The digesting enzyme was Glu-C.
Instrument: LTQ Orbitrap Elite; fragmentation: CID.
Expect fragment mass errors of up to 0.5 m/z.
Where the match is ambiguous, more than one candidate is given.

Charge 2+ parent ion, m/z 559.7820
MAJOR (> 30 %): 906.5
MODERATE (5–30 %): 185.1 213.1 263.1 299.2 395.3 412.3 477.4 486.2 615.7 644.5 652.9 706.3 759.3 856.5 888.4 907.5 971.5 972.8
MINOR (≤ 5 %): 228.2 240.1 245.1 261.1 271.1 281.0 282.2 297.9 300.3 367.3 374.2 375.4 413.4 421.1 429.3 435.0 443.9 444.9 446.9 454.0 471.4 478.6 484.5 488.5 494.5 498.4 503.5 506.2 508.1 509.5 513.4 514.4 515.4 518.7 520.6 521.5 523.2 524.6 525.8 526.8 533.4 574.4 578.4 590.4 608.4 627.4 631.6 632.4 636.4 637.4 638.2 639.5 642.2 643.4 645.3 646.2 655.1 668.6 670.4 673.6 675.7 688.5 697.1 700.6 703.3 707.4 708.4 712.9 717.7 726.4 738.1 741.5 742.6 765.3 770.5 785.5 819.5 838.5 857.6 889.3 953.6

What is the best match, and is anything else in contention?
LVSLKEDADE
Est. probability: 99%

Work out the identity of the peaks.
185.1 [a2+], 213.1 [b2+], 245.1 [y2-H2O+], 263.1 [y2+], 282.2 [b3-H2O+], 395.3 [b4-H2O+], 670.4 [b6+], 706.3 [y6+], 707.4 [y6+ isotope], 785.5 [b7+], 819.5 [y7+], 838.5 [b8-H2O+], 856.5 [b8+], 857.6 [b8+ isotope], 888.4 [y8-H2O+], 906.5 [y8+], 907.5 [y8+ isotope], 953.6 [b9-H2O+], 971.5 [b9+]

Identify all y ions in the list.
y2, y6, y7 and y8.